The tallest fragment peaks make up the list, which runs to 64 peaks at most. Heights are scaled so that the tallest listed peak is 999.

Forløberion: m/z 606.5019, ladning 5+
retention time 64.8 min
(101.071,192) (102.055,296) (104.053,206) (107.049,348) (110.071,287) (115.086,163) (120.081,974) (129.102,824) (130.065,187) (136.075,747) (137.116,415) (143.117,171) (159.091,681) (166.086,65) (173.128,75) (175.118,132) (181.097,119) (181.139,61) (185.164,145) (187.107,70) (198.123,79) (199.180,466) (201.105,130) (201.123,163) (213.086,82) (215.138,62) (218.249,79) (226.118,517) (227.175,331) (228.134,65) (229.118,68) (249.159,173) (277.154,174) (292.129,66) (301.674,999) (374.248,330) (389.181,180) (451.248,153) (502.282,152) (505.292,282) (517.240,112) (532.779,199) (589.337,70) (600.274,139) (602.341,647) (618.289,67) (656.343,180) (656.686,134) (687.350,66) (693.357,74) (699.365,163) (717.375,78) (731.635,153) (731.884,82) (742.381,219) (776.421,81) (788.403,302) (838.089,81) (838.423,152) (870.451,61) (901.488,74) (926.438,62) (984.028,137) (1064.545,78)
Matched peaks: 175.12: y1 +R, 374.25: y3 +KA, 505.29: y4 +M, 602.34: y5 +P, 301.67: y5²⁺, 717.38: y6 +D, 788.40: y7 +A, 901.49: y8 +L, 451.25: y8²⁺, 1064.55: y9 +Y, 532.78: y9²⁺, 984.03: y17²⁺, 699.37: y18³⁺ +E, 742.38: y19³⁺ +E, 838.09: y21³⁺ +TW, 226.12: b2 +PQ, 389.18: b3 +Y, 517.24: b4 +Q, 618.29: b5 +T, 926.44: b15²⁺, 600.27: b5-H2O, 198.12: a2, 213.09: internal-DP, 249.16: internal-LY-CO, 277.15: internal-LY, 292.13: internal-QY, 101.07: Q immonium, 102.06: E immonium, 104.05: M immonium, 120.08: F immonium, 136.08: Y immonium, 159.09: W immonium, 838.42: y21³⁺ isotope
Suggested sequence: PQYQTWEEFSRAAEKLYLADPMKAR (99%)
Modifications: none
Intensity explained: 62%
Source protein: Signal recognition particle 9 kDa protein (SRP9, P49458)
Position in protein: 2-26
Stretches of unproven order: P1-Q2, F9-K15, K23-A24

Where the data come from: Derived from Homo sapiens. Proteins were subjected to digestion with trypsin. Note that fragmentation was by HCD.